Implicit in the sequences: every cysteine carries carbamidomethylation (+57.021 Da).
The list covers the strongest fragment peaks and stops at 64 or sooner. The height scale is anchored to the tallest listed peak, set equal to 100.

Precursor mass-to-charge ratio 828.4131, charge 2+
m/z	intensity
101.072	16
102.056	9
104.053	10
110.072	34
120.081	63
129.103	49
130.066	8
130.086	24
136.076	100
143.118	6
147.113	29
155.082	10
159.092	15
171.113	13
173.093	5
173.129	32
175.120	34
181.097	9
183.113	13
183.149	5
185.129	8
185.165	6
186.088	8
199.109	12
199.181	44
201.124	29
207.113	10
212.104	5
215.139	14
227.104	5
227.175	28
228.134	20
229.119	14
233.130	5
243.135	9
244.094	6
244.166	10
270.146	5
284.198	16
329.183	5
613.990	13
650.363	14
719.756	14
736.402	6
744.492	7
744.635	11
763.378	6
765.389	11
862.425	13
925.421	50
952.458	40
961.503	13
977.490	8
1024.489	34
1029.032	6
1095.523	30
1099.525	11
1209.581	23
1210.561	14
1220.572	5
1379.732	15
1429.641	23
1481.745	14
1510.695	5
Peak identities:
175.120,y1 +R
650.363,y5
765.389,y6 +D
925.421,y7 +C
1024.489,y8 +V
1095.523,y9 +A
1209.581,y10 +N
1429.641,y12 +GY
227.175,b2 +LL
284.198,b3 +G
199.181,a2
143.118,internal-LG-CO
171.113,internal-LG
186.088,internal-NA
329.183,internal-SQL
101.072,immonium Q
120.081,immonium F
136.076,immonium Y
Match: LLGYNAVCDSQLFR
Reliability: secure
Alternative assignments: -
Theoretical neutral mass: 1654.8137 Da; Precursor error: -1.3 ppm; Backbone bonds with an ion: 9 of 13; Protein match: Mut7-C RNAse domain-containing protein (Tb11.01.5530, Q382E2); Species: Trypanosoma brucei; Observed mass: 1654.812 Da

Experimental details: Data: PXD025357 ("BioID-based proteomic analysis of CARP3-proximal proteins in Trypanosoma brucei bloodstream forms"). Taxon: Trypanosoma brucei. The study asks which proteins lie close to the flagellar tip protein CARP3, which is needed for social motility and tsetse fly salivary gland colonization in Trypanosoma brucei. Sample details: material: cells; time: bloodstream form. Proteolysis was carried out with trypsin. Run on Q Exactive. Peaks come from MaxQuant's processed lists, in which most multiply charged fragments are given as 1+.